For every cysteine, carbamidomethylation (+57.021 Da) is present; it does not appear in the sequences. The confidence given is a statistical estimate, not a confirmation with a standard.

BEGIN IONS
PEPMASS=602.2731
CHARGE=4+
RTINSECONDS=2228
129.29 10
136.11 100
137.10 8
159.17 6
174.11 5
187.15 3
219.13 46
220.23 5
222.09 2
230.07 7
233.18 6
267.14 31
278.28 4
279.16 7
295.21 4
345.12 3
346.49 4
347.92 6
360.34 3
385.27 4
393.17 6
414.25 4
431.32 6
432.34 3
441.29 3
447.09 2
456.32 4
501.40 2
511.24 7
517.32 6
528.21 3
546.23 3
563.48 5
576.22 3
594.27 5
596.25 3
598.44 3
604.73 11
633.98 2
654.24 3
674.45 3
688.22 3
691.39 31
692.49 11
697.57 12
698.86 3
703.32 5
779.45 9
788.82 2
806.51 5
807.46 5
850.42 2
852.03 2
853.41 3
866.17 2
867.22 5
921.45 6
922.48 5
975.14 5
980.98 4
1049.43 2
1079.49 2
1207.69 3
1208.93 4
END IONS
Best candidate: YMYDNYYSVGTKDDPYAGRK
Assignment confidence: confident
Other possibilities: nothing close
Mods: none
Molecular formula: C108H152N26O35S
Error: -0.0 ppm
Cleavages seen: 12 of 19
From protein: GldK (pkn1_2, A0A1G5KD68)
Precursor neutral mass: 2405.063 Da
Explained peaks: 129.29 is y1-H2O, 136.11 is immonium Y, 267.14 is a2, 295.21 is b2, 360.34 is y3, 414.25 is y4-NH3, 431.32 is y4, 594.27 is y5, 604.73 is y11++, 691.39 is y6, 692.49 is y6 13C, 697.57 is y13++, 806.51 is y7, 850.42 is b6, 921.45 is y8, 975.14 is y17++, 1049.43 is y9, 1207.69 is y11

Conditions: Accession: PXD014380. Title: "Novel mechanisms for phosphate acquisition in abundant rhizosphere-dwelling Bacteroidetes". The biological material was derived from Flavobacterium sp. 316. Sample details: strain: DSM2064 (UW101); treatment: phosphate deplete; dose: 50 µM KH2PO4; medium: Minimal A medium with glucose. Digestion protease: trypsin. MS instrument: Orbitrap Fusion ETD. MS2 resolution: low (0.5 m/z tolerance).